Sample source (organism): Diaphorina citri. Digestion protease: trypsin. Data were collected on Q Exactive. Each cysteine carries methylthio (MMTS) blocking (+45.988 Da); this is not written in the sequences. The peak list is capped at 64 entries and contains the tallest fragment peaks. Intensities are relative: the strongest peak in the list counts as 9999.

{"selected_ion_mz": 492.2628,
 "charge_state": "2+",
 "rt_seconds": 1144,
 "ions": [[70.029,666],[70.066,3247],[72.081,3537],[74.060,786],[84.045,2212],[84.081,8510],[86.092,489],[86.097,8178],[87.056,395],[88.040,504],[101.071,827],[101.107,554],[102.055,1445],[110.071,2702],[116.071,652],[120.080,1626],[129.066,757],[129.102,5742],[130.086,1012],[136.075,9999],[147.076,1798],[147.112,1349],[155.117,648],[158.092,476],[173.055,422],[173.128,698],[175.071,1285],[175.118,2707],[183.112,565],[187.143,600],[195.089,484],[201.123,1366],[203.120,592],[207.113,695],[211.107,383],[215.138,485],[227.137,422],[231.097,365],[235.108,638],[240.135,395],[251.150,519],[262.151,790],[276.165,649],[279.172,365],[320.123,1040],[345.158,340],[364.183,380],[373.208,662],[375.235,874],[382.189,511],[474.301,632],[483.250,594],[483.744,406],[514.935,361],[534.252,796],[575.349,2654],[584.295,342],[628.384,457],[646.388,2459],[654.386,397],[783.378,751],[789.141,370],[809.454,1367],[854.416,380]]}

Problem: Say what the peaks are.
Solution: immonium Y = 136.08, immonium V = 72.08, y(1) = 175.12, y(5) = 575.35, y(6) = 646.39, a(2) = 147.08, y(7) = 809.45, b(2) = 175.07, b(3)-H2O = 320.12, y(3) = 375.24, immonium T = 74.06, internal ATVT = 373.21, y(4) = 474.30, precursor-H2O 2+ = 483.25, y(1)-NH3 = 158.09, precursor-NH3 2+ = 483.74, y(5)-H2O 2+ = 279.17

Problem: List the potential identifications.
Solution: SSYATVTVR - 0.99

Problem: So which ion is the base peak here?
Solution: At m/z 136.075 the ion is immonium Y, which denotes the immonium ion of tyrosine.